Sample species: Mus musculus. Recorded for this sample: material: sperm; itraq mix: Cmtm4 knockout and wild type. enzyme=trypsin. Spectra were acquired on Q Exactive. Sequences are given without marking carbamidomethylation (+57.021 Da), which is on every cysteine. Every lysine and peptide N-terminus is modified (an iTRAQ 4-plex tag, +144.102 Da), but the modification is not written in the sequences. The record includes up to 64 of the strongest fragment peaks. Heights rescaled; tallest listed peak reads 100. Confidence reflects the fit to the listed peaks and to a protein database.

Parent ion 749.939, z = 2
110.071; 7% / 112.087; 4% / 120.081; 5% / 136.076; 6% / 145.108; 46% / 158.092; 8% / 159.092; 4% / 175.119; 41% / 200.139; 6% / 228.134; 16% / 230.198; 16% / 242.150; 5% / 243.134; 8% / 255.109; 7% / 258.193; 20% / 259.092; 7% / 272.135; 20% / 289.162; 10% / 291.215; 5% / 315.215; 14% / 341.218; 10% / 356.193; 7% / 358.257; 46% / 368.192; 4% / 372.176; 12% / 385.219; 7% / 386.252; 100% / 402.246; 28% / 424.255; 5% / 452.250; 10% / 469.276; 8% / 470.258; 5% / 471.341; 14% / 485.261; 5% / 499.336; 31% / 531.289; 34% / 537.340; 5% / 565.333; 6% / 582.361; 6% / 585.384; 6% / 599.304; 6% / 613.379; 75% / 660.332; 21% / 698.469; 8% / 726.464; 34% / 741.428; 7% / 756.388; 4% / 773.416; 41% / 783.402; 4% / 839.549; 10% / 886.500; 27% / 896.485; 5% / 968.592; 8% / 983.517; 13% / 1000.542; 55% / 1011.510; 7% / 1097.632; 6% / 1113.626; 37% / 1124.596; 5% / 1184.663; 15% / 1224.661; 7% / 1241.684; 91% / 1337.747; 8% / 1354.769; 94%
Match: LGALNILEEINR
Confidence in the match: 99%
PTMs: only the fixed ones | Calculated monoisotopic mass: 1497.8637 Da | Explained intensity: 83% | Backbone bonds with an ion: 11 of 11 | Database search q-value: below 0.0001 | Observed mass: 1497.863 Da
Matched peaks:
mz,ion
112.09,imm(R-NH3)
145.11,tag ion
158.09,y1-NH3
175.12,y1
200.14,int LN-CO
228.13,int LN
230.20,a1
242.15,int GAL
243.13,int LE
258.19,b1
259.09,int EE
272.14,y2-NH3
289.16,y2
315.22,b2
341.22,int LNI
356.19,int GALN
358.26,a3
372.18,int LEE
385.22,y3-NH3
386.25,b3
402.25,y3
470.26,int NILE
471.34,a4
485.26,int ILEE
499.34,b4
531.29,y4
585.38,a5
613.38,b5
660.33,y5
698.47,a6
726.46,b6
741.43,parent-NH3²⁺
756.39,y6-NH3
773.42,y6
839.55,b7
886.50,y7
968.59,b8
983.52,y8-NH3
1000.54,y8
1097.63,b9
1113.63,y9
1184.66,y10
1224.66,y11-NH3
1241.68,y11